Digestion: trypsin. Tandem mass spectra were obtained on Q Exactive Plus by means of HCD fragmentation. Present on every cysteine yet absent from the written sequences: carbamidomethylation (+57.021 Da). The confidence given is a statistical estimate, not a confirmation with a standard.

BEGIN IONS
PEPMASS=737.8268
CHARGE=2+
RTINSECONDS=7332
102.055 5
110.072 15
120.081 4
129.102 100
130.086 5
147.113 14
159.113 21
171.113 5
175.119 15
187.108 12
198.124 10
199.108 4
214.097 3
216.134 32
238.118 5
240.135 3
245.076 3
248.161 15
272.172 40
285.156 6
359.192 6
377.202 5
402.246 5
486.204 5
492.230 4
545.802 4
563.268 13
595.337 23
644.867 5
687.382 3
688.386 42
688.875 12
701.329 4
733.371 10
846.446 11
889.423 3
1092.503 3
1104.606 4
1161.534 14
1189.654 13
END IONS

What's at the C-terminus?
Lysine (K)

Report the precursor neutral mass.
1473.639 Da; that is (m/z − 1.00728) times 2.

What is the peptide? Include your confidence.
{"SKS[+79.9663]MDLGIADETK": "99%"}

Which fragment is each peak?
immonium E 102.055
y1-H2O 129.102
y1-NH3 130.086
y1 147.113
b2-H2O 198.124
b2-NH3 199.108
b2 216.134
y2 248.161
b3-H3PO4 285.156
y3-H2O 359.192
y3 377.202
y4 492.230
y5 563.268
b7-H3PO4 701.329
y7 733.371
y11-H3PO4 1161.534

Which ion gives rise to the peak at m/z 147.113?
The ion y1 accounts for m/z 147.113: the last residue (K), charge 1+.

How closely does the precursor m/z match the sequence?
Since the calculated m/z is 737.8284, the error works out to -2.2 ppm.

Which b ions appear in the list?
b2.

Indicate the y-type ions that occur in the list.
y1, y2, y3, y4, y5 and y7.